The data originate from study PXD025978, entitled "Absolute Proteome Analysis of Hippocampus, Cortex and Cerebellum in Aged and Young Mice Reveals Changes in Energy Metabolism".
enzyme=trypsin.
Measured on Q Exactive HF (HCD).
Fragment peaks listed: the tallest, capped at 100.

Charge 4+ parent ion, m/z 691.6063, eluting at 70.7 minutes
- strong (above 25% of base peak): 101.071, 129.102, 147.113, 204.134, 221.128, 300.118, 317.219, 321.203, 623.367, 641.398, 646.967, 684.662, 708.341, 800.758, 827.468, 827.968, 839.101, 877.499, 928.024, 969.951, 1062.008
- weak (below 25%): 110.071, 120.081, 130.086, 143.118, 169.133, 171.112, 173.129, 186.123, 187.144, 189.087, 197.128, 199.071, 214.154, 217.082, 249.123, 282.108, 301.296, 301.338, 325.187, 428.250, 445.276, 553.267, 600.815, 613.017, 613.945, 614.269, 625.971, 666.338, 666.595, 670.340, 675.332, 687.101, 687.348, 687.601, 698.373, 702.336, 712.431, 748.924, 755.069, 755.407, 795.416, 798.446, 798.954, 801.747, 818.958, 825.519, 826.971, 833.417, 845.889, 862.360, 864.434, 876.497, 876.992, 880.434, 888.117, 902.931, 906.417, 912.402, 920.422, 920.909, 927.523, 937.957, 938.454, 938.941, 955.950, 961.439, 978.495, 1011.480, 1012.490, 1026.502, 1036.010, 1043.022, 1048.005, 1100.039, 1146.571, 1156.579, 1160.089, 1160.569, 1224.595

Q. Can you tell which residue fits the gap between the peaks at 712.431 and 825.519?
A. The residue mass of leucine or isoleucine (L/I) is 113.084, which matches the gap of 113.088.

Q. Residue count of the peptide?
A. 24 residues in total.

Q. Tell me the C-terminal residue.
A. K = lysine.

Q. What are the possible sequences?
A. TFDHYCEYRRTPNGVVLAPVQLGK
Reliability: high

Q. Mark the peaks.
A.
* 221.128 = a2+
* 839.101 = y22+++
* 641.398 = y6+
* 708.341 = b18+++
* 204.134 = y2+
* 1062.008 = b18++
* 147.113 = y1+
* 684.662 = b17+++
* 969.951 = b16++
* 129.102 = y1-H2O+
* 646.967 = b16+++
* 317.219 = y3+
* 623.367 = y17+++
* 321.203 = y6++
* 101.071 = Q immonium
* 800.758 = y21+++
* 712.431 = y7+
* 755.407 = y20+++ 13C
* 325.187 = int PVQ
* 143.118 = int LG-CO
* 920.422 = b15++
* 120.081 = F immonium
* 130.086 = y1-NH3+
* 755.069 = y20+++
* 110.071 = H immonium
* 249.123 = b2+
* 888.117 = y23+++
* 613.945 = b15+++
* 186.123 = y2-H2O+
* 687.601 = precursor-NH3++++ 13C
* 961.439 = b16-NH3++
* 825.519 = y8+
* 169.133 = int PV-CO
* 428.250 = y4-NH3+
* 445.276 = y4+
* 687.101 = precursor-H2O++++
* 197.128 = int PV
* 862.360 = b14-NH3++
* 687.348 = precursor-NH3++++
* 171.112 = int LG